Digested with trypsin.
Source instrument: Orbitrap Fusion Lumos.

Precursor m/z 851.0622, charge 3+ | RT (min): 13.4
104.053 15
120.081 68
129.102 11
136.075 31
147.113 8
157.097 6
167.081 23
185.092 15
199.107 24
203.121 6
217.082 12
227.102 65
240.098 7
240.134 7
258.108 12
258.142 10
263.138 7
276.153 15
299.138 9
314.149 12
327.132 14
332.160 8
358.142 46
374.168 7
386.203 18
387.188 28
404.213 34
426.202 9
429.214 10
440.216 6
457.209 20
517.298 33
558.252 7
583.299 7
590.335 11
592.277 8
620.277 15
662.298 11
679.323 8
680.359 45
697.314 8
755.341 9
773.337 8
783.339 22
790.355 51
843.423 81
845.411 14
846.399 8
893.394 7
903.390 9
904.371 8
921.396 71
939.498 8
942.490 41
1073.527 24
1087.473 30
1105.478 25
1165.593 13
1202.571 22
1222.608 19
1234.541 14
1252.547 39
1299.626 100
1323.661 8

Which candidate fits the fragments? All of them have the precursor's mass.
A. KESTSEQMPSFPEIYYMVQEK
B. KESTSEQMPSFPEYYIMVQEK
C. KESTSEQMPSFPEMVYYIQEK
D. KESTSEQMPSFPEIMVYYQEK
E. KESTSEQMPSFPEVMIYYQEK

C.

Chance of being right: 99%
Labelled peaks: 104.053 imm. M; 120.081 imm. F; 129.102 y1-H2O; 136.075 imm. Y; 147.113 y1; 157.097 internal PS-CO; 167.081 internal PS-H2O; 185.092 internal PS; 199.107 internal PE-CO; 217.082 internal ES; 227.102 internal PE; 240.098 internal EQ-H2O; 240.134 b2-H2O; 258.108 internal EQ; 258.142 b2; 263.138 internal VY; 276.153 y2; 299.138 internal YY-CO; 314.149 internal PSF-H2O; 327.132 internal YY; 332.160 internal PSF; 358.142 internal PEM; 374.168 internal FPE; 386.203 y3-H2O; 387.188 y3-NH3; 404.213 y3; 426.202 internal VYY; 429.214 internal PSFP; 440.216 internal YYI; 457.209 internal PEMV; 517.298 y4; 558.252 internal PSFPE; 620.277 internal PEMVY; 662.298 b6; 680.359 y5; 783.339 internal PEMVYY; 790.355 b7; 843.423 y6; 893.394 a8; 903.390 b8-H2O; 904.371 b8-NH3; 921.396 b8; 942.490 y7; 1073.527 y8; 1087.473 b10-H2O; 1105.478 b10; 1202.571 y9; 1234.541 b11-H2O; 1252.547 b11; 1299.626 y10